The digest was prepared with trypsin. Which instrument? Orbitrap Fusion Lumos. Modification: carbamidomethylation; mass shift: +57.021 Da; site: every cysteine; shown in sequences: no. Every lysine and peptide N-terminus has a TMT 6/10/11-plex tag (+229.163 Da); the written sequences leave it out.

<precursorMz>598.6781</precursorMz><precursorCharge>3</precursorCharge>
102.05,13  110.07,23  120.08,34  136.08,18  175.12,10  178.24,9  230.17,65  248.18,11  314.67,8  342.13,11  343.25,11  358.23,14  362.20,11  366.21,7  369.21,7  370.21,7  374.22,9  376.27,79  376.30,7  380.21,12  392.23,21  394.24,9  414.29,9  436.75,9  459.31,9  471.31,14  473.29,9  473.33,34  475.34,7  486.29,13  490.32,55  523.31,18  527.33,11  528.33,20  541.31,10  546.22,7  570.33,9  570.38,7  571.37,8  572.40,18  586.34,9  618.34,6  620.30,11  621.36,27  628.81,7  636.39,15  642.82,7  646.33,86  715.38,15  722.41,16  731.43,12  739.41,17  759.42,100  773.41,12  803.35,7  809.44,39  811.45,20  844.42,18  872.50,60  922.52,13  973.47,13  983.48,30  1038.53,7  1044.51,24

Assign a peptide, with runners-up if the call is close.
{"QSSNILISTMNK": "99%"}

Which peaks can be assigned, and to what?
tag ion	230.17
b1	358.23
y1	376.27
y2-NH3	473.29
y2	490.32
a4	618.34
y3	621.36
b4	646.33
y4	722.41
a5	731.43
b5	759.42
y5	809.44
b6	872.50
y6	922.52

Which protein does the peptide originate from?
Dynactin subunit 1 (DCTN1, A0ABI7YC85), residues 891 to 902.

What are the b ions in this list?
b1, b4, b5 and b6.

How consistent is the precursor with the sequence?
theoretical_mz=598.6780; error=+0.1 ppm.

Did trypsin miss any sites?
It has none.